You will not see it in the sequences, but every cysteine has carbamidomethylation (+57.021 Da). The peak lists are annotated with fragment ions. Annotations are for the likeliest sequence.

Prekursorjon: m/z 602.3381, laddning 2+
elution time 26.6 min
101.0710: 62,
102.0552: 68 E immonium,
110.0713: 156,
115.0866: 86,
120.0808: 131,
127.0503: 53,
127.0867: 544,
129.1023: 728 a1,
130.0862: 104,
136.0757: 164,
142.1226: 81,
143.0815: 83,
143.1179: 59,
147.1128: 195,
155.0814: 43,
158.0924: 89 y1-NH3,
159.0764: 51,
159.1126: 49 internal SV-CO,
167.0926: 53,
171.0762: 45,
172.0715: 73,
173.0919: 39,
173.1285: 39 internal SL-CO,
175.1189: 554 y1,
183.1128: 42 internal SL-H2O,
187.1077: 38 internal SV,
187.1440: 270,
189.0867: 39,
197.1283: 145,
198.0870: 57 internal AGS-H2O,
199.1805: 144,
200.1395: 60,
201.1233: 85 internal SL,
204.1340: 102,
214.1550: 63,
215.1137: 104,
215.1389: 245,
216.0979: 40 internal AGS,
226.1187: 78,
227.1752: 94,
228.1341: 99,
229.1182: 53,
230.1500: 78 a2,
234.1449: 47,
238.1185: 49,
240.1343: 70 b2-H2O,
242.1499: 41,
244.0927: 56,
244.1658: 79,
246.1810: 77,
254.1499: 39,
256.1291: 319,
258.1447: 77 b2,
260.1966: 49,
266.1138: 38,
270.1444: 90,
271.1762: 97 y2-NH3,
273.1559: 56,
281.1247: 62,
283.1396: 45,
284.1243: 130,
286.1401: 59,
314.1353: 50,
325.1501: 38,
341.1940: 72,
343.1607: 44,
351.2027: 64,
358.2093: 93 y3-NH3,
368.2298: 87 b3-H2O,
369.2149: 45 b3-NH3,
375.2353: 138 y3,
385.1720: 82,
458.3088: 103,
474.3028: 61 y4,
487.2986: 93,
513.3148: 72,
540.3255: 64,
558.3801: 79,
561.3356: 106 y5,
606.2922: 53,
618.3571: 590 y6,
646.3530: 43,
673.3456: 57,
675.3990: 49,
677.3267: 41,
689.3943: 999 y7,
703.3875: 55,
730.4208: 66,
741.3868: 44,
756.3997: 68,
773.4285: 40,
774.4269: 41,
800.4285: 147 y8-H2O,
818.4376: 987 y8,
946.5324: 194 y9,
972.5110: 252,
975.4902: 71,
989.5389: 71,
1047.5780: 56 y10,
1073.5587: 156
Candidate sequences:
1. [Carbamyl]-ITKEAGSVSLR: very strong, 99%
Chemical formula: C50H90N16O18 | Cleavages seen: 9 of 10 | Protein match: Spectrin alpha chain, non-erythrocytic 1 (SPTAN1, Q13813) | Position in protein: 1055-1065 | Species: Homo sapiens | Neutral mass: 1202.662 Da | Stretches of unproven order: S9-L10

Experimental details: organism=Homo sapiens. Sample details: clinical group: histologically normal; time: adult; material: CD4+ T cells; extract: SDS-PAGE gel protein fractionation; method: gel fractionation, LTQ Orbitrap Velos; fraction: 40. Proteins were digested with trypsin. MS/MS fragmentation: HCD.